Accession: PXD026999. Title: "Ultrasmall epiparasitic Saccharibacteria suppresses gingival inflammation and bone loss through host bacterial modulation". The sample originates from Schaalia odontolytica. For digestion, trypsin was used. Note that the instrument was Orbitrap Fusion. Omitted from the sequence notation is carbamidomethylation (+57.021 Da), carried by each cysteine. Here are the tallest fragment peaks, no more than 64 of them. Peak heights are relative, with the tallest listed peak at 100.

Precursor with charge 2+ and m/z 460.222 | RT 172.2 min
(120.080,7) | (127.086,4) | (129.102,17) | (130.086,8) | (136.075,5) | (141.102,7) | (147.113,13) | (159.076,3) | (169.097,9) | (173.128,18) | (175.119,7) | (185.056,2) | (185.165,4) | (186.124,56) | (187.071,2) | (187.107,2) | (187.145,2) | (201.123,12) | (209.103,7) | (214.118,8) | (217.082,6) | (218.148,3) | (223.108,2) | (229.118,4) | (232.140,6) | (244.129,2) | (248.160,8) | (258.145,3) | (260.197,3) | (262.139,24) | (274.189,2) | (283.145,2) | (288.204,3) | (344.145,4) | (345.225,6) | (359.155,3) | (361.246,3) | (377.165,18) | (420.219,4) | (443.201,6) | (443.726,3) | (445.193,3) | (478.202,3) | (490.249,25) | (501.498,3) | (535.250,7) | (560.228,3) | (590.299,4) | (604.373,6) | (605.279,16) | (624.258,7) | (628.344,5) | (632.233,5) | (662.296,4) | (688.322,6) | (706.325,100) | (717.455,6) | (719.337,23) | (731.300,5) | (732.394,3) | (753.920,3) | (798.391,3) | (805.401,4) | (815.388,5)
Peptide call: NVTDIDDK, probability 0.99
Modified residues: none; Bond coverage: 7 of 7; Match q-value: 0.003; Measured neutral mass: 918.429 Da; Order not shown by the fragments: none
Ion assignments:
y1-18: 129.102
y1-17: 130.086
y1: 147.113
internal VT-28: 173.128
a2: 186.124
internal VT: 201.123
b2: 214.118
internal TD: 217.082
internal DI: 229.118
y2-18: 244.129
y2: 262.139
internal DID: 344.145
y3-18: 359.155
y3: 377.165
internal TDID: 445.193
y4: 490.249
y5: 605.279
y6-18: 688.322
y6: 706.325
y7: 805.401